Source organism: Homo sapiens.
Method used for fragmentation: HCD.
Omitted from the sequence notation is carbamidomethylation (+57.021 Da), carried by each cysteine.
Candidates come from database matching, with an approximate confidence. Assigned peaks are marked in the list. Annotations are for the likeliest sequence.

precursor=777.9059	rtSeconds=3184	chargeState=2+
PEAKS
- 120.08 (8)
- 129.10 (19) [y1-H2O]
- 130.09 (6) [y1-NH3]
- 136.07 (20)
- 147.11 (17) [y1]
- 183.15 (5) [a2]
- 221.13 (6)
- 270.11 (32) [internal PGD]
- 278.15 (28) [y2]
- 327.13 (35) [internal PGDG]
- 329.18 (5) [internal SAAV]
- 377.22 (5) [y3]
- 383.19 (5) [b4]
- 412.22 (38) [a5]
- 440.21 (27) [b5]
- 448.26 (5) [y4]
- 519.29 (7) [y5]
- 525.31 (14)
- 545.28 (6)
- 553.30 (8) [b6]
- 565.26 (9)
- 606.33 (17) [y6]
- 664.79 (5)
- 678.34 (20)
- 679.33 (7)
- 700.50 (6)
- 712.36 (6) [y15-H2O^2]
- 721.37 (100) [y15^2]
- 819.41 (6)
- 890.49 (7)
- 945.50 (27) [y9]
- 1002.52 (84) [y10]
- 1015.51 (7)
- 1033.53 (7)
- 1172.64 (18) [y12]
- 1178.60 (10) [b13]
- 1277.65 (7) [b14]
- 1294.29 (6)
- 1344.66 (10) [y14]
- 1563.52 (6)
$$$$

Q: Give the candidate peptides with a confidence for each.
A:
  IPGDGIGPEISAAVMK: 90%

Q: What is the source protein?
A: Isocitrate dehydrogenase [NAD] subunit alpha, mitochondrial (IDH3A, P50213), residues 37 to 52.

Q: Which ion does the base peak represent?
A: Peak m/z 721.37 -> y15^2: the last 15 residues (PGDGIGPEISAAVMK), charge 2+.

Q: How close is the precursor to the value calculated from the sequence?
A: Calculation gives m/z 777.9134, hence an error of -9.7 ppm.